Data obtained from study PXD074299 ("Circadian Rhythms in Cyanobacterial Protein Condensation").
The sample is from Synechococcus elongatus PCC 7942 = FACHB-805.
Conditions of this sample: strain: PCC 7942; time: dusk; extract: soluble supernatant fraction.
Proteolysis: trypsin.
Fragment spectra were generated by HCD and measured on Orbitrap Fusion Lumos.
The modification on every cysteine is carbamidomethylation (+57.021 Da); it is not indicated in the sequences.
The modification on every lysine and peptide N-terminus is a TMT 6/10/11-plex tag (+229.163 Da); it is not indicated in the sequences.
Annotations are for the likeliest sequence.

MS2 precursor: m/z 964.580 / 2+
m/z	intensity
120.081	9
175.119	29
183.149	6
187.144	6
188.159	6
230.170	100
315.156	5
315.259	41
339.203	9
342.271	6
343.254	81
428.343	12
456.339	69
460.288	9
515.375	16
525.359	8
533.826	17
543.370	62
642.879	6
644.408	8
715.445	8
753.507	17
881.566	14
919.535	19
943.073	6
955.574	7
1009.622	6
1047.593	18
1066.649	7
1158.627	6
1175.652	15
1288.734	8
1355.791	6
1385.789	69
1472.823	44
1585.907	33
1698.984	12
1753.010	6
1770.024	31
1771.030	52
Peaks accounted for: 175.119: y1, 460.288: y4, 644.408: y6, 715.445: y7, 919.535: y9, 1047.593: y10, 1175.652: y11, 1288.734: y12, 1385.789: y13, 1472.823: y14, 1585.907: y15, 343.254: b1, 456.339: b2, 543.370: b3, 753.507: b5, 881.566: b6, 1009.622: b7, 1066.649: b8, 1355.791: b11, 1158.627: y11-17, 525.359: b3-18, 315.259: a1, 428.343: a2, 515.375: a3, 955.574: parent-18^2+, 339.203: internal PLQ, 120.081: immonium F, 230.170: tag ion
Sequence: LLSPLQQGFAAIATIR - 99%
Modifications: only the fixed ones
Formula: C86[13C]4H151N22[15N]O23
Matched intensity: 82%
Bonds covered: 13 of 15
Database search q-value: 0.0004
Measured neutral mass: 1927.145 Da
Stretches of unproven order: A13-I15